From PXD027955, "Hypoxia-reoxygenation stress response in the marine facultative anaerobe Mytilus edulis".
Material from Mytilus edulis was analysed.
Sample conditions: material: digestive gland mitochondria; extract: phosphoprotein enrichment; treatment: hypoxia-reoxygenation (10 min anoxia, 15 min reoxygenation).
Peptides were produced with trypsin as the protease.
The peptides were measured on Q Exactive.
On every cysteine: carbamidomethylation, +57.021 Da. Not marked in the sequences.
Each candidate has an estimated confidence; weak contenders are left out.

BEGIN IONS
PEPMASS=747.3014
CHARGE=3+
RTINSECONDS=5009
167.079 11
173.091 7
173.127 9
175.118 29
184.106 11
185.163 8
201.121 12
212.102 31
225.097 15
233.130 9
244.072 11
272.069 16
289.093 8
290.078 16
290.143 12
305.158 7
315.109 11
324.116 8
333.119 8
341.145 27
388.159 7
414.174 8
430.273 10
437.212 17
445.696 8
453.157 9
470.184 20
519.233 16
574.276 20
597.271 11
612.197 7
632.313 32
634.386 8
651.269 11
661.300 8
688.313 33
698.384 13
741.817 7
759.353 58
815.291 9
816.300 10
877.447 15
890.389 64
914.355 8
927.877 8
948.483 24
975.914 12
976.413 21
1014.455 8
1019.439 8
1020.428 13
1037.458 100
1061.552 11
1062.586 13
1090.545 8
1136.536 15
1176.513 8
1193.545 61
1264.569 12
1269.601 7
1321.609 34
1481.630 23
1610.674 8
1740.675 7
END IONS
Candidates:
* ECPNEECGAGVFMANHFDR: 99%
Modifications: only the fixed ones; Chemical formula: C92H134N28O32S3; Precursor error: -2.6 ppm; Explained intensity: 67%; Bond coverage: 15 of 18; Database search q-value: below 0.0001; Taxon: Mytilus edulis; Observed mass: 2238.882 Da
Peaks accounted for: 175.118: y1 +R, 290.143: y2 +D, 437.212: y3 +F, 574.276: y4 +H, 688.313: y5 +N, 759.353: y6 +A, 890.389: y7 +M, 445.696: y7^2, 1037.458: y8 +F, 519.233: y8^2, 1136.536: y9 +V, 1193.545: y10 +G, 597.271: y10^2, 1264.569: y11 +A, 1321.609: y12 +G, 661.300: y12^2, 1481.630: y13 +C, 1610.674: y14 +E, 975.914: y17^2 +PNE, 290.078: b2 +EC, 1019.439: y8-H2O, 1020.428: y8-NH3, 1176.513: y10-NH3, 272.069: b2-H2O, 612.197: b5-H2O, 184.106: internal PN-CO, 212.102: internal PN, 289.093: internal CGA, 341.145: internal PNE, 470.184: internal PNEE, 976.413: y17^2 M+1